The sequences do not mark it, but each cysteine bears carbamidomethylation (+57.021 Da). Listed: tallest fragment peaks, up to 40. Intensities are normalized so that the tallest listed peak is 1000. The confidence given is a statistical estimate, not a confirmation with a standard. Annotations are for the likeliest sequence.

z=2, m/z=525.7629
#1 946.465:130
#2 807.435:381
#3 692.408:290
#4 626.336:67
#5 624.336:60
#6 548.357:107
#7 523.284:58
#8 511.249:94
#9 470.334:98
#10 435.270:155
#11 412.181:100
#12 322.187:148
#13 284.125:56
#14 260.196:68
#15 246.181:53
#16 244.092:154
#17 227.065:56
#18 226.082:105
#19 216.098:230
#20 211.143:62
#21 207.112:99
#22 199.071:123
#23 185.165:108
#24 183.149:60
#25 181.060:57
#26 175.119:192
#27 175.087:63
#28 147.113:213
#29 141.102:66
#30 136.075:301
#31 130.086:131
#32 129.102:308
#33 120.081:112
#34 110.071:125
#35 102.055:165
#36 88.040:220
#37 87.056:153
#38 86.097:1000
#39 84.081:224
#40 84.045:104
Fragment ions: 84.045 [imm(E-H2O)]; 86.097 [imm(L/I)]; 87.056 [a_1]; 88.040 [imm(D)]; 102.055 [imm(E)]; 120.081 [imm(F)]; 175.119 [y_1]; 216.098 [a_2]; 226.082 [b_2-H2O]; 227.065 [b_2-NH3]; 244.092 [b_2]; 322.187 [y_2]; 435.270 [y_3]; 548.357 [y_4]; 692.408 [y_6]; 807.435 [y_7]
Match: NEDGSLLFR (very strong)
Modifications: none; Chemical formula: C45H71N13O16; Calculated monoisotopic mass: 1049.5142 Da; Precursor mass error: -2.8 ppm; Neutral mass: 1049.511 Da; Residues the ladder does not order: N1-E2, G4-S5

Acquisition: The specimen is from Segatella baroniae B14. Prevotella bryantii B14 was grown anaerobically with or without monensin (ethanol vehicle control) and sampled over 72 h for label-free proteomics. The design compares monensin-treated and control cultures across time points, with triplicate cultures. The sample: strain: B14; material: cells; medium: M2-B. Proteins were proteolysed with trypsin. Data were collected with HCD fragmentation on Q Exactive HF.